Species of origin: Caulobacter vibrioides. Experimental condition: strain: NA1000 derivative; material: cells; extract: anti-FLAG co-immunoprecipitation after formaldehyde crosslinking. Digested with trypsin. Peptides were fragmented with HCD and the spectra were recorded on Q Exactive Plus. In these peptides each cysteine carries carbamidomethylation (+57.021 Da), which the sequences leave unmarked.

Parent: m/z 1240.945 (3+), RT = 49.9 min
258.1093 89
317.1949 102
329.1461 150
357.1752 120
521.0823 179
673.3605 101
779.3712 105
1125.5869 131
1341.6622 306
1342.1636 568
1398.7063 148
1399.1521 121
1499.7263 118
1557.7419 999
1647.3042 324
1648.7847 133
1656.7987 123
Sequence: VAADAPAESLNPSNTNDVVAKVPMGGQAEVDAAVDAAR (possible)
Observed mass: 3719.813 Da
Identified fragments:
| m/z | ion |
|---|---|
| 1557.7419 | y16 |
| 1342.1636 | y27++ isotope |
| 1647.3042 | y33++ |
| 1341.6622 | y27++ |
| 329.1461 | int NDV |
| 1398.7063 | y28++ |
| 1656.7987 | y17 |
| 357.1752 | b4 |
| 779.3712 | y16++ |
| 317.1949 | y3 |
| 673.3605 | y7 |
| 258.1093 | int AAD |